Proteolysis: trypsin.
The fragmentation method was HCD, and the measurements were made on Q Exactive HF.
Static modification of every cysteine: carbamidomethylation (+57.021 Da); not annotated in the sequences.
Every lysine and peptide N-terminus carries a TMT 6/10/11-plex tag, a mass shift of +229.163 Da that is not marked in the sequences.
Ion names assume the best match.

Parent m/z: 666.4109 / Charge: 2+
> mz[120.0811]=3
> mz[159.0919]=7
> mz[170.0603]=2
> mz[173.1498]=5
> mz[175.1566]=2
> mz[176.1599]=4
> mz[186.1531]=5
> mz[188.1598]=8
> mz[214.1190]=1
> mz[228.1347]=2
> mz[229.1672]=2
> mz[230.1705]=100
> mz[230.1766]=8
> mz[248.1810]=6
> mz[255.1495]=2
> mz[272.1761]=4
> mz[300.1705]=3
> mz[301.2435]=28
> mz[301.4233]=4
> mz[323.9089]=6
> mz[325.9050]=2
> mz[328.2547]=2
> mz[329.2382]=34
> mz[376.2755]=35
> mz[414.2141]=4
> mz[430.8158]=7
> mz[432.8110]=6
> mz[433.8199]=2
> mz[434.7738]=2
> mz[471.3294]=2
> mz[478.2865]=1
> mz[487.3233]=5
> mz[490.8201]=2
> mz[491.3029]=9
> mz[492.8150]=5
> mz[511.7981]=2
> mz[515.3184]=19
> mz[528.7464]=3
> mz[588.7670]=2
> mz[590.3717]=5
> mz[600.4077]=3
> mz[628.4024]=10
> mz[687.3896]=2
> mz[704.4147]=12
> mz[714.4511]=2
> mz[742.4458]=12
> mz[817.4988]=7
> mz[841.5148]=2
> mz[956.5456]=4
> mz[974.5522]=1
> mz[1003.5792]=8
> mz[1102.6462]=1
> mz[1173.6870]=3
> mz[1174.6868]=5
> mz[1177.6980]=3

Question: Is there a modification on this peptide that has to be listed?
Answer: Nope.

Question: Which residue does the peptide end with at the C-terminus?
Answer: Lysine, K.

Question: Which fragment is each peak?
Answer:
376.2755: y1
491.3029: y2
590.3717: y3
704.4147: y4
817.4988: y5
1003.5792: y6
329.2382: b1
515.3184: b2
628.4024: b3
742.4458: b4
841.5148: b5
956.5456: b6
687.3896: y4-NH3
301.2435: a1
487.3233: a2
600.4077: a3
714.4511: a4
214.1190: internal-NV
228.1347: internal-LN
272.1761: internal-WL-CO
300.1705: internal-WL
414.2141: internal-WLN
159.0919: immonium W
230.1705: whole tag

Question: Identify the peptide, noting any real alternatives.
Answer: {"VWLNVDK": 0.99}

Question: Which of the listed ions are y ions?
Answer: y1, y2, y3, y4, y5 and y6.

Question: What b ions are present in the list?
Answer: b1, b2, b3, b4, b5 and b6.

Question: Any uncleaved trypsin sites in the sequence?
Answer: No.